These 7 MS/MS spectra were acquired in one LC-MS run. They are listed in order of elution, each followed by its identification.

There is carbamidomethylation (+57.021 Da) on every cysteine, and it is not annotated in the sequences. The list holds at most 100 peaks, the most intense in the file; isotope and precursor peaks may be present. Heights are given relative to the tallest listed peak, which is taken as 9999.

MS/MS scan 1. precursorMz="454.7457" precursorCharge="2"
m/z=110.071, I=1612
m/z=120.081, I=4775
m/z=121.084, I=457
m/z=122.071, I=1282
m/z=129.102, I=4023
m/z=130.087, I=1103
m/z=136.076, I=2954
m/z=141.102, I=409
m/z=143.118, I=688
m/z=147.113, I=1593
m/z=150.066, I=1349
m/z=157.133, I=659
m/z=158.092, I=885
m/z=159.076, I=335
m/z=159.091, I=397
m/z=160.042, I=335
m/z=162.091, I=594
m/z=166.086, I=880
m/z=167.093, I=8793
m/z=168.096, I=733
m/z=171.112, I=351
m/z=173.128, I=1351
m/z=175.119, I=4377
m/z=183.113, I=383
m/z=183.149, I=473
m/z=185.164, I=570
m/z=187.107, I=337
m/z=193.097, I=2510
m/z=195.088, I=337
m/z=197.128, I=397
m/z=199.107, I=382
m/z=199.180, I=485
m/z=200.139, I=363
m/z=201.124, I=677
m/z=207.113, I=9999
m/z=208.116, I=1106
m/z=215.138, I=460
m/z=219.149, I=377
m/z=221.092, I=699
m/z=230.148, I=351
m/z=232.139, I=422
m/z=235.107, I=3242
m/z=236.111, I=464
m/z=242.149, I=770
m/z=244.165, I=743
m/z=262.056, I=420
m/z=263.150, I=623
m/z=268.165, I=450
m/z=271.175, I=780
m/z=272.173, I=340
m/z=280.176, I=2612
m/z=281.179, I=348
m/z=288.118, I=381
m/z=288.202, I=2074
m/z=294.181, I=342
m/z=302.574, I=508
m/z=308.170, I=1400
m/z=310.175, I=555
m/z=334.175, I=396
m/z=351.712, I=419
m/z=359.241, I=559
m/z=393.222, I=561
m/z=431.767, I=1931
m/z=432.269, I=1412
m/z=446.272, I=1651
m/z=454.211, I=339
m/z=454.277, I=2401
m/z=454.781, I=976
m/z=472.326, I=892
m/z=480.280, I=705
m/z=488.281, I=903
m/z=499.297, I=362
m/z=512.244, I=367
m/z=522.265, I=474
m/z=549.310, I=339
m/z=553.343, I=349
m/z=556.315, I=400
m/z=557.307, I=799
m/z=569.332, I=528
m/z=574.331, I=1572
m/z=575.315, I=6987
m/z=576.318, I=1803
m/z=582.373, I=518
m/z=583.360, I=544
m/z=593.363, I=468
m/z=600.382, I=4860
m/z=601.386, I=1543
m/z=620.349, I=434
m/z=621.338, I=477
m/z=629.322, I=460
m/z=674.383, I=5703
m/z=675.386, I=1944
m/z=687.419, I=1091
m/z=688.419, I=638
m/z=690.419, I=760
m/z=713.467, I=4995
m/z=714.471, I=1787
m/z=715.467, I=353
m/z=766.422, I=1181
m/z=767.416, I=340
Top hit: SFVSAELR
Match probability: 0.90
Also possible: none in contention
Fragment ions:
120.081,imm F
121.084,imm F iso1
158.092,y1-NH3
175.119,y1
207.113,a2
208.116,a2 iso1
235.107,b2
236.111,b2 iso1
271.175,y2-NH3
288.118,int(SAE)
288.202,y2
334.175,b3
488.281,y4
557.307,y5-H2O
575.315,y5
576.318,y5 iso1
674.383,y6
675.386,y6 iso1

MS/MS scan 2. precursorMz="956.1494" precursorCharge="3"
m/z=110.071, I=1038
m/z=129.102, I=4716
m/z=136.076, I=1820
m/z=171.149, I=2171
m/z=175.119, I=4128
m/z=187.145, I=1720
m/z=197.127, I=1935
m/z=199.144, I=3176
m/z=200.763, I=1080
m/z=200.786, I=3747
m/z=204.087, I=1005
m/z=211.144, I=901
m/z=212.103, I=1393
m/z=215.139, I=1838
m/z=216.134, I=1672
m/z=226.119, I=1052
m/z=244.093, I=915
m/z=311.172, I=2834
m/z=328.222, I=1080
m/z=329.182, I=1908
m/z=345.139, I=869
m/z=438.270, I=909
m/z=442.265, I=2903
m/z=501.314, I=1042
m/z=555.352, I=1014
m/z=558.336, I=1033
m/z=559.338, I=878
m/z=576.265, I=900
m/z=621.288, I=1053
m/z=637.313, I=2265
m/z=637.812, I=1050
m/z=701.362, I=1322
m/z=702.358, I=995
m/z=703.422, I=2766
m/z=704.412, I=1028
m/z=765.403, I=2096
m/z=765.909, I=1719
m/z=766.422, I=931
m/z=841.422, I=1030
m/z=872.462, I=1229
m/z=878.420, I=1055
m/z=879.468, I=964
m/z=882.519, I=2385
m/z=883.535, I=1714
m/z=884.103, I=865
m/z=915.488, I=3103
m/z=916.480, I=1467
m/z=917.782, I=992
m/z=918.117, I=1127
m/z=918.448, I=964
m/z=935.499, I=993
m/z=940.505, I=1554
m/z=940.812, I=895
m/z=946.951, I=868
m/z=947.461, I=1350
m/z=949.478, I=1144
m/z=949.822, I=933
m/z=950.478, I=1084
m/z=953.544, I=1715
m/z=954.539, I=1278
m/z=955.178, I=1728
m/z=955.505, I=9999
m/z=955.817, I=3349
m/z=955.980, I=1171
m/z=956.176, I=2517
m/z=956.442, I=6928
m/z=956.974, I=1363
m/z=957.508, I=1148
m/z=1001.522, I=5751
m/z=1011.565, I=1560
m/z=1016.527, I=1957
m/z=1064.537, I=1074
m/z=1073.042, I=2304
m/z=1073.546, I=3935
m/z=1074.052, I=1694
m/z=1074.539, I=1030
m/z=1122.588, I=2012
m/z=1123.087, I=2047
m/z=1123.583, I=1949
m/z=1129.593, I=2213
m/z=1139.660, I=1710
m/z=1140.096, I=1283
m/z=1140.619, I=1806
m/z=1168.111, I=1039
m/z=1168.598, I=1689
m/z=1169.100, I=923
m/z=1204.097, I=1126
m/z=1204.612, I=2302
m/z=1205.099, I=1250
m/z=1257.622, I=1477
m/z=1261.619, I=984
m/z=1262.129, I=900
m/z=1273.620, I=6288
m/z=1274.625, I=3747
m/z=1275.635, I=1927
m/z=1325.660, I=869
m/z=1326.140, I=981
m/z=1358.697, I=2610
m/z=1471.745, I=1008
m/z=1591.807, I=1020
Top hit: LTENYVNCLLDKKPCTPDGTELKR via the M+2 peak
Match probability: 0.99
Also possible: none in contention
Fragment ions:
136.076,imm Y
175.119,y1
187.145,a2
197.127,b2-H2O
215.139,b2
345.139,int(TEN)
621.288,b5
637.313,y11²⁺
637.812,y11²⁺ iso1
701.362,y12²⁺
703.422,y6
765.403,y13²⁺
765.909,y13²⁺ iso1
879.468,y15²⁺
884.103,y22³⁺
915.488,y8
917.782,y23³⁺
918.117,y23³⁺ iso1
918.448,y23³⁺ iso2
949.478,parent-H2O³⁺
1016.527,y9
1064.537,y18-NH3²⁺
1073.042,y18²⁺
1073.546,y18²⁺ iso1
1074.052,y18²⁺ iso2
1122.588,y19²⁺
1123.087,y19²⁺ iso1
1123.583,y19²⁺ iso2
1204.097,y20²⁺
1273.620,y11
1274.625,y11 iso1
1275.635,y11 iso2
1325.660,y22²⁺
1591.807,b13

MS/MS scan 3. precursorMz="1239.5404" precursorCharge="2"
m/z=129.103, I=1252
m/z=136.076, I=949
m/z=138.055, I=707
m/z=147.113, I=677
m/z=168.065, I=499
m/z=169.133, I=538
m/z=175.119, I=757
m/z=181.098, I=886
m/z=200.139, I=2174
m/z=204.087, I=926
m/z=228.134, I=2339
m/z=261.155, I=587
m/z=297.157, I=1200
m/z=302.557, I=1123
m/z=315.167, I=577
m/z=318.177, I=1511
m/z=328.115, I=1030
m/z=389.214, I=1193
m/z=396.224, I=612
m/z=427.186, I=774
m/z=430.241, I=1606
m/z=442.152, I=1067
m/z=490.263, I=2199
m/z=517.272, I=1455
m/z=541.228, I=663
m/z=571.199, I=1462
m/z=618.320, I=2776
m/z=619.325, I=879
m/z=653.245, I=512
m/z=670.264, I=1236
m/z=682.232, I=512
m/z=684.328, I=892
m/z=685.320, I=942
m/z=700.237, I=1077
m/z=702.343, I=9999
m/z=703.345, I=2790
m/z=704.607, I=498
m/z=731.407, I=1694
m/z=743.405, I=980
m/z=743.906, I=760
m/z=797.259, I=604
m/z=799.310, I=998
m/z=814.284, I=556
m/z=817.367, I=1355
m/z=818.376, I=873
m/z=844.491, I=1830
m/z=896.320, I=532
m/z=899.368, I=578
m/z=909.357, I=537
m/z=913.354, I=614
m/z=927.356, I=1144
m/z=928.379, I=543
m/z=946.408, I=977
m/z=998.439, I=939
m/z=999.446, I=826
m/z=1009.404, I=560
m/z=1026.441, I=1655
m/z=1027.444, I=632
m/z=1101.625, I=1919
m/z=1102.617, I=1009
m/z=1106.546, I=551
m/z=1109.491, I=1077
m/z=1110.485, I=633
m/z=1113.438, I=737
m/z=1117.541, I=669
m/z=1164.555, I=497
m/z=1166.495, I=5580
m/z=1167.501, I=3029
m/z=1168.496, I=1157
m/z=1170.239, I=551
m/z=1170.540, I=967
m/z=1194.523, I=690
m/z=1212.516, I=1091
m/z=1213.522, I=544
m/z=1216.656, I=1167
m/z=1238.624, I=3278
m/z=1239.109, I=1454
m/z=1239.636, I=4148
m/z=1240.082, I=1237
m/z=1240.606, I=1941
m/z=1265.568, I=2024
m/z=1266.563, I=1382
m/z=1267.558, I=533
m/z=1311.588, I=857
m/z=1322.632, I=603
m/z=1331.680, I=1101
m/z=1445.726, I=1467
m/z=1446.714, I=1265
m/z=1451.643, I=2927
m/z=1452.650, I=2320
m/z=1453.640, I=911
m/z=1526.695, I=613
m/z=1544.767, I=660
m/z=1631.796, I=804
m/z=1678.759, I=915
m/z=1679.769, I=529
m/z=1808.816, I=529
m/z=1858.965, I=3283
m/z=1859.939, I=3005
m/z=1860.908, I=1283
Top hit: VPDDNEEGGIWVGYEDPDTAGNK via the M+1 peak
Match probability: 0.99
Also possible: none in contention
Fragment ions:
129.103,y1-H2O
136.076,imm Y
147.113,y1
169.133,a2
228.134,int(GGI)
261.155,y2
318.177,y3
328.115,int(PDD)
389.214,y4
427.186,b4
490.263,y5
541.228,b5
571.199,int(PDDNE)
653.245,b6-NH3
670.264,b6
684.328,y7-H2O
685.320,y7-NH3
700.237,int(PDDNEE)
702.343,y7
703.345,y7 iso1
799.310,b7
817.367,y8
818.376,y8 iso1
896.320,b9-NH3
913.354,b9
946.408,y9
998.439,a10
999.446,a10 iso1
1009.404,b10-NH3
1026.441,b10
1027.444,b10 iso1
1166.495,y11
1167.501,y11 iso1
1168.496,y11 iso2
1212.516,b11
1213.522,b11 iso1
1265.568,y12
1266.563,y12 iso1
1267.558,y12 iso2
1311.588,b12
1451.643,y13
1452.650,y13 iso1
1678.759,y16
1679.769,y16 iso1

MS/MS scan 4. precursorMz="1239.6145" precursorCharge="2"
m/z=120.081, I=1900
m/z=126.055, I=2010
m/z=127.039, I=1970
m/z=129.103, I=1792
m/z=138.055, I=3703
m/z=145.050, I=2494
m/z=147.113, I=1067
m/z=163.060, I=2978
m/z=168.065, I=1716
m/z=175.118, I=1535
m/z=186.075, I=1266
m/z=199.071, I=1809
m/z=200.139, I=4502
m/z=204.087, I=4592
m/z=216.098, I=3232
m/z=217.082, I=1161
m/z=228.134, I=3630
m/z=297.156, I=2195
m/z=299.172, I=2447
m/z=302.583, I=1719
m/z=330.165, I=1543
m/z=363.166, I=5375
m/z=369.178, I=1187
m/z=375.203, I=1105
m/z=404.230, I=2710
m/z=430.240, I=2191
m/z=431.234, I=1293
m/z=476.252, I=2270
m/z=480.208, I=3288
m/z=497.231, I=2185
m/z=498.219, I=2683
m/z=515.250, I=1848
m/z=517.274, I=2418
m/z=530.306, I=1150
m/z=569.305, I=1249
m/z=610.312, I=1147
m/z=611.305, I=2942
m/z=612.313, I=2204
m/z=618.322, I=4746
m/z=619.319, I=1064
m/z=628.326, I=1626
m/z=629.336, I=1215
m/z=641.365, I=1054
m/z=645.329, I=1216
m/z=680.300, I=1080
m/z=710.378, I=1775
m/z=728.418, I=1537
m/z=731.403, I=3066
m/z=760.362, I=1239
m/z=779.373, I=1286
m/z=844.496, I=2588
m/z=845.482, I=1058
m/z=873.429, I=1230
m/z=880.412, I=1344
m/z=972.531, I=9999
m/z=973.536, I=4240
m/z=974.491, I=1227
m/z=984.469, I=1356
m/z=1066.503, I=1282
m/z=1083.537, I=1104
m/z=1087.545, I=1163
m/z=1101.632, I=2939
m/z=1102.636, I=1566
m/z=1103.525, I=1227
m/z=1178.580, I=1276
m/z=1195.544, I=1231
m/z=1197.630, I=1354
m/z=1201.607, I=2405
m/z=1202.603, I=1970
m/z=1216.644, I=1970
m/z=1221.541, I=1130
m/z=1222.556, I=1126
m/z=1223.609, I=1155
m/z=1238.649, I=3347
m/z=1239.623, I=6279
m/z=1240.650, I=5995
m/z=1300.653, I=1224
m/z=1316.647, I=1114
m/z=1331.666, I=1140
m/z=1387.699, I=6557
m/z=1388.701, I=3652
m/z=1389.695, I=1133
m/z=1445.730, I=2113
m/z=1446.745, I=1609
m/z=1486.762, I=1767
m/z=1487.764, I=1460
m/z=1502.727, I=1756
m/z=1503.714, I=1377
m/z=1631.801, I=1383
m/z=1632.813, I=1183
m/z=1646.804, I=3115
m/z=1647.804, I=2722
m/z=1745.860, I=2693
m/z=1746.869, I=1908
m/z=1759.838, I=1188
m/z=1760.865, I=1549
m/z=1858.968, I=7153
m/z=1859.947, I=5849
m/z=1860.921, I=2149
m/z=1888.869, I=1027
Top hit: TNFLLEGTVDANVETIDDFHVK via the M+1 peak
Match probability: 0.99
Also possible: none in contention
Fragment ions:
120.081,imm F
129.103,y1-H2O
147.113,y1
199.071,b2-NH3
216.098,b2
363.166,b3
476.252,b4
530.306,y4
645.329,y5
760.362,y6
873.429,y7
880.412,y16²⁺
974.491,y8
1103.525,y9
1316.647,y11
1387.699,y12
1388.701,y12 iso1
1389.695,y12 iso2
1502.727,y13
1759.838,y16
1888.869,y17

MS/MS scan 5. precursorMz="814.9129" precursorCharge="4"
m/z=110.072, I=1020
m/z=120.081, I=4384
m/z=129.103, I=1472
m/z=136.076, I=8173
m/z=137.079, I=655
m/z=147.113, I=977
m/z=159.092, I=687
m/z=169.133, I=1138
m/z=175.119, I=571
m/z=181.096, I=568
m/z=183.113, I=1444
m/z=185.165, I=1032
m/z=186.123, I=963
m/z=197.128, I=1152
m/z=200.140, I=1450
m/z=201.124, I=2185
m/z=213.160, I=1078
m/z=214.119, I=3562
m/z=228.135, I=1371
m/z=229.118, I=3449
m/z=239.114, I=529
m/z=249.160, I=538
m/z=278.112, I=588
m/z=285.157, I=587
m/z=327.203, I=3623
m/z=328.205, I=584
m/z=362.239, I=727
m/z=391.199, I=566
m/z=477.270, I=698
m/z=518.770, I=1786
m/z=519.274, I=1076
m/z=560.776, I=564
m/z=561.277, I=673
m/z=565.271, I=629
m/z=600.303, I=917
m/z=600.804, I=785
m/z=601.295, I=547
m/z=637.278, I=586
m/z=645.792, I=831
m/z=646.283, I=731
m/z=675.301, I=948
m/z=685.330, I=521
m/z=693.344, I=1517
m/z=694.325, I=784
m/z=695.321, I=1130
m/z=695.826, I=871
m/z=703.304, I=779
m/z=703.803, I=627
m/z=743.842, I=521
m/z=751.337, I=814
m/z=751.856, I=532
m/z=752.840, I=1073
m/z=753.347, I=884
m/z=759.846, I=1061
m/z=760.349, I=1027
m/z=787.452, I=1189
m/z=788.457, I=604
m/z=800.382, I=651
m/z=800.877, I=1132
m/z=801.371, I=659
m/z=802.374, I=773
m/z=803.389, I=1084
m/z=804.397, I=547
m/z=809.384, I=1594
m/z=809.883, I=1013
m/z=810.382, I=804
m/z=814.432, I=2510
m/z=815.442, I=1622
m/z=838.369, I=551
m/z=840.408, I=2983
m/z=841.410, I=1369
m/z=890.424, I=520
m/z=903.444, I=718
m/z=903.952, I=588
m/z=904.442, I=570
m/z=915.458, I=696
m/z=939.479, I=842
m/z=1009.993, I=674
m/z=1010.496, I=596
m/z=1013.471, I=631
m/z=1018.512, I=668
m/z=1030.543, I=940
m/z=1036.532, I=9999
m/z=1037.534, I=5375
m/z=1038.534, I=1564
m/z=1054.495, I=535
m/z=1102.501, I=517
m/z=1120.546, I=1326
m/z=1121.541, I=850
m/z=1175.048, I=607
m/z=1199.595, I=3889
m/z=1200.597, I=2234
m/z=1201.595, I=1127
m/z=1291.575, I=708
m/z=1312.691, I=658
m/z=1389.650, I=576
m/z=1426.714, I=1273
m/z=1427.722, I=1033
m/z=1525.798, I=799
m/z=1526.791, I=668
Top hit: IDSTFTIHDPNYNVIVNIYPVFSEDKSK via the M+1 peak
Match probability: 0.99
Also possible: none in contention
Fragment ions:
110.072,imm H
120.081,imm F
129.103,y1-H2O
136.076,imm Y
137.079,imm Y iso1
147.113,y1
169.133,int(PV-CO)
185.165,int(VI-CO)
186.123,int(NV-CO)
197.128,int(PV)
200.140,int(NI-CO)
201.124,a2
213.160,int(VI)
214.119,int(NV)
228.135,int(NI)
229.118,b2
278.112,int(NY)
327.203,int(NVI)
328.205,int(NVI) iso1
362.239,y3
391.199,int(NIY)
477.270,y4
518.770,y9²⁺
519.274,y9²⁺ iso1
600.303,y10²⁺
600.804,y10²⁺ iso1
675.301,int(PVFSED)
693.344,y6
751.337,b13-NH3²⁺
759.846,b13²⁺
760.349,b13²⁺ iso1
800.382,b14-H2O²⁺
800.877,b14-NH3²⁺
801.371,b14-NH3²⁺ iso1
809.384,b14²⁺
809.883,b14²⁺ iso1
810.382,b14²⁺ iso2
840.408,y7
841.410,y7 iso1
915.458,b8
939.479,y8
1018.512,y9-H2O
1036.532,y9
1037.534,y9 iso1
1038.534,y9 iso2
1199.595,y10
1200.597,y10 iso1
1201.595,y10 iso2
1312.691,y11
1426.714,y12
1427.722,y12 iso1
1525.798,y13
1526.791,y13 iso1

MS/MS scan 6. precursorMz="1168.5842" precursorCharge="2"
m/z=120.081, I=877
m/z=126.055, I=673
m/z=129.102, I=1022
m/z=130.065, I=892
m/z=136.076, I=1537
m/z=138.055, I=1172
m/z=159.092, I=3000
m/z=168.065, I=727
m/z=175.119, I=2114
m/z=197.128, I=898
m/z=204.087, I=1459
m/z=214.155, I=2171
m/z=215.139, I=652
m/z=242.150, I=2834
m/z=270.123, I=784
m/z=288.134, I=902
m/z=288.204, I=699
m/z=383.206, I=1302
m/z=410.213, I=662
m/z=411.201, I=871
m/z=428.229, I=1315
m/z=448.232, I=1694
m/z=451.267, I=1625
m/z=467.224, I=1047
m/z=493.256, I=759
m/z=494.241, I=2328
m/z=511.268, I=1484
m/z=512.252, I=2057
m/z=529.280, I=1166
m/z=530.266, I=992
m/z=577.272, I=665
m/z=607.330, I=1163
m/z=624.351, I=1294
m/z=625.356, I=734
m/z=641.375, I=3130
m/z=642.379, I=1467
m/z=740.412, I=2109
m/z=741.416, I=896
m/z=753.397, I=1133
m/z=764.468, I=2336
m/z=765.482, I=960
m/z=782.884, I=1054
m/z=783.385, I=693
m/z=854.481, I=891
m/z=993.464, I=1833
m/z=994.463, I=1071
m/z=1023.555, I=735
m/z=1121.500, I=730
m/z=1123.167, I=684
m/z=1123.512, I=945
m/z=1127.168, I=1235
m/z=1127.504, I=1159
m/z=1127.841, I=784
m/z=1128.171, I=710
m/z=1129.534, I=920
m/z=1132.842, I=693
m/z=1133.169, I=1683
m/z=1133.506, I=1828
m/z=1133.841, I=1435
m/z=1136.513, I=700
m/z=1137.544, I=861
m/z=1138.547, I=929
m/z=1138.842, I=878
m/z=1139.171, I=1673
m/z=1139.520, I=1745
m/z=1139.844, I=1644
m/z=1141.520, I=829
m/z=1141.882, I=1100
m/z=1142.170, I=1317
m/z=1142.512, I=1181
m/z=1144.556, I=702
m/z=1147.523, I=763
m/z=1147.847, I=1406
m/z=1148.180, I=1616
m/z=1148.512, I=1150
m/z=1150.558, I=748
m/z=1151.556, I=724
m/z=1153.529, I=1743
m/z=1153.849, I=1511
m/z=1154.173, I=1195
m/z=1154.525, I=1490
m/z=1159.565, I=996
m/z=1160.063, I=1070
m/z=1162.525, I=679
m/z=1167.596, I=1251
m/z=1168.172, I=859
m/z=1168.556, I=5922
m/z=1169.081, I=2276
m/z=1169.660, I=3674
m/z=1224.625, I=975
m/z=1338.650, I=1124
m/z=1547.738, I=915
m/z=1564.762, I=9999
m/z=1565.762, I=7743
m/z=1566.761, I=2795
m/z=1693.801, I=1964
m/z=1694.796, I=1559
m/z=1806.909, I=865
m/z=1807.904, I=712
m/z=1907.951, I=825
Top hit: QIWTLEPENSNSGDSLIYLR via the M+1 peak
Match probability: 0.99
Also possible: none in contention
Fragment ions:
136.076,imm Y
159.092,imm W
175.119,y1
214.155,a2
242.150,b2
288.204,y2
410.213,b3-H2O
411.201,b3-NH3
428.229,b3
451.267,y3
511.268,b4-H2O
512.252,b4-NH3
529.280,b4
530.266,int(WTLE)
624.351,b5-H2O
625.356,b5-H2O iso1
753.397,b6-H2O
764.468,y6
782.884,y14²⁺
783.385,y14²⁺ iso1
1023.555,y9
1159.565,parent-NH3²⁺
1160.063,parent-NH3²⁺ iso1
1224.625,y11
1338.650,y12
1547.738,y14-NH3
1564.762,y14
1565.762,y14 iso1
1566.761,y14 iso2
1693.801,y15
1694.796,y15 iso1
1806.909,y16
1807.904,y16 iso1
1907.951,y17

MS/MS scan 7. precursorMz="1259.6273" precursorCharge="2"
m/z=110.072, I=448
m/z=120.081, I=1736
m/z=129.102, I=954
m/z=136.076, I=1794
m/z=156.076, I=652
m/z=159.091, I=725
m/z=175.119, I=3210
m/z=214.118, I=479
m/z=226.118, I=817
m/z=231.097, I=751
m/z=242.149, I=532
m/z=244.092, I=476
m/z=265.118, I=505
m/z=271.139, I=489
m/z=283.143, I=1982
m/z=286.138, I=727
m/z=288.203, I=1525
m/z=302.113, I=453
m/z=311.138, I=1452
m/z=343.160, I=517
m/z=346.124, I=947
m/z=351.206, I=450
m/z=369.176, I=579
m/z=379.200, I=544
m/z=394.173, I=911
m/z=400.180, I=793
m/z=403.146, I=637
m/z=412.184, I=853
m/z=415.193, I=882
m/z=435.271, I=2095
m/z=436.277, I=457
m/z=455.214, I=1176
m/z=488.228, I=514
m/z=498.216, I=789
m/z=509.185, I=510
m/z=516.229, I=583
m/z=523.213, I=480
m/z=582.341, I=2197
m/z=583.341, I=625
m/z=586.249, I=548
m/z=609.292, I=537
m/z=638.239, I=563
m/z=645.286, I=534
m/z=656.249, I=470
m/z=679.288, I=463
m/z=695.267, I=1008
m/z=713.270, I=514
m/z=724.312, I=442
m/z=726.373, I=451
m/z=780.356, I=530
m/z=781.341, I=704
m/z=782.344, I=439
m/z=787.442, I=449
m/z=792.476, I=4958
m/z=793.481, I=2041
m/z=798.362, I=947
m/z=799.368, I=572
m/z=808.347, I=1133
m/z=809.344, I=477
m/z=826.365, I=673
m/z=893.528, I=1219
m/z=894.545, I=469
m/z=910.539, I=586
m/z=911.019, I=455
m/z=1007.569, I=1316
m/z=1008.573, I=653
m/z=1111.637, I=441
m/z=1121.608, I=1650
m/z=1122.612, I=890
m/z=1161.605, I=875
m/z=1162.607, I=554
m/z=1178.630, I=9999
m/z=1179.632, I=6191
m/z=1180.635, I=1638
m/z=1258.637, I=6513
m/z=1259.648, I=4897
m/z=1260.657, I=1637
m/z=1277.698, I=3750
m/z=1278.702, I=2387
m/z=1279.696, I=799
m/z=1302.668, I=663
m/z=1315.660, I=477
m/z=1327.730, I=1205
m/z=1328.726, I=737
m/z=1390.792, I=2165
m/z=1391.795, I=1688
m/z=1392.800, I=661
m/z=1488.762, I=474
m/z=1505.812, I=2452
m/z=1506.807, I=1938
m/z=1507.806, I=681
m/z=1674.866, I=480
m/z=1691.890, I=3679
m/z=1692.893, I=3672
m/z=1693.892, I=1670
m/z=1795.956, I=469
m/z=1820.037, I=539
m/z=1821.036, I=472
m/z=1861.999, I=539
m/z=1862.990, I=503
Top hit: FYTEDGIWDLVGNNTPIFFIR via the M+1 peak
Match probability: 0.99
Also possible: none in contention
Fragment ions:
120.081,imm F
136.076,imm Y
159.091,imm W
175.119,y1
231.097,int(TE)
265.118,int(YT)
271.139,int(VGN)
283.143,a2
286.138,int(DGI)
288.203,y2
302.113,int(WD)
311.138,b2
346.124,int(TED)
394.173,b3-H2O
403.146,int(TEDG)
412.184,b3
435.271,y3
436.277,y3 iso1
509.185,int(YTED)
523.213,b4-H2O
582.341,y4
583.341,y4 iso1
638.239,b5-H2O
656.249,b5
695.267,b6-H2O
713.270,b6
792.476,y6
793.481,y6 iso1
798.362,a7
799.368,a7 iso1
808.347,b7-H2O
809.344,b7-H2O iso1
826.365,b7
893.528,y7
1007.569,y8
1008.573,y8 iso1
1121.608,y9
1122.612,y9 iso1
1161.605,y10-NH3
1162.607,y10-NH3 iso1
1178.630,y10
1179.632,y10 iso1
1180.635,y10 iso2
1277.698,y11
1278.702,y11 iso1
1279.696,y11 iso2
1390.792,y12
1391.795,y12 iso1
1392.800,y12 iso2
1505.812,y13
1506.807,y13 iso1
1507.806,y13 iso2
1674.866,y14-NH3
1691.890,y14
1692.893,y14 iso1
1693.892,y14 iso2
1861.999,y16
1862.990,y16 iso1

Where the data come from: The material is from Tenebrio molitor. Gonad proteins digested to peptides; EASY-nLC 1200 with C18 trap and 15 cm analytical column, 120-min gradient, Q Exactive HF, data-dependent acquisition. The sample: material: ovary; time: 1 days post-eclosion. The digesting enzyme was trypsin. These are HCD spectra acquired on Q Exactive HF.